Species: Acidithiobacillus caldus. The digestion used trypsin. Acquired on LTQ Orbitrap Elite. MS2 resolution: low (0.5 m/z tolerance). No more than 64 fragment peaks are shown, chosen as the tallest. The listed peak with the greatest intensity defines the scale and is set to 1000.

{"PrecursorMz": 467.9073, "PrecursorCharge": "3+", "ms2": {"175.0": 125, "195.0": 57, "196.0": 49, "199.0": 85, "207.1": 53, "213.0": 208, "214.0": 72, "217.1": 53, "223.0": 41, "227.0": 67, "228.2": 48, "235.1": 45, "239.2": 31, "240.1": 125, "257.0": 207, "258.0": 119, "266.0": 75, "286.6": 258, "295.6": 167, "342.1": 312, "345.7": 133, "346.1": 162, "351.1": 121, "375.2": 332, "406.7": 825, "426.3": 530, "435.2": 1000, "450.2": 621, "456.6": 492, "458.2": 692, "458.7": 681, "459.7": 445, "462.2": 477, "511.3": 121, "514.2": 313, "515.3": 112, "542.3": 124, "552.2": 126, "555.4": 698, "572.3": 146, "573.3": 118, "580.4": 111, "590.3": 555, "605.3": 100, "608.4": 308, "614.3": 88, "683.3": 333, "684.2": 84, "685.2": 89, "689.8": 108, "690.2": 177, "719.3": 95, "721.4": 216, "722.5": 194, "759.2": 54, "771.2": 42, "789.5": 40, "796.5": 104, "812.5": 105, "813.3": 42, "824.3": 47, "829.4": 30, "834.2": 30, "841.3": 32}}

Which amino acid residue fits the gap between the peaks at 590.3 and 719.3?
The gap is 129.0, which matches glutamate (E), residue mass 129.0.

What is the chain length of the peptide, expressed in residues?
Its length is 12 residues.

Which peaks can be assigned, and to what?
175.0: y1 +R
375.2: y3 +AE
590.3: y5 +QS
295.6: y5 2+
719.3: y6 +E
228.2: b2 +RA
426.3: b4 +VV
555.4: b5 +E
683.3: b6 +Q
342.1: b6 2+
812.5: b7 +E
406.7: b7 2+
514.2: b9 2+ +QS
572.3: y5-H2O
351.1: y6-H2O 2+
829.4: y7-H2O
605.3: b11-H2O 2+
614.3: b11 2+ or y11-H2O 2+
684.2: b6 13C
813.3: b7 13C

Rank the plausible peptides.
RAVVEQEQSAER
Conf.: 0.99

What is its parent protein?
30S ribosomal protein S1 (BAE27_06585, A0A1E7YN56), residues 180 to 191.

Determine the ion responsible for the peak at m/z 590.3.
m/z 590.3 = y5; the last 5 residues (QSAER), charge 1+.

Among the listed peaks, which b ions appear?
b2, b4, b5, b6, b7 and b9.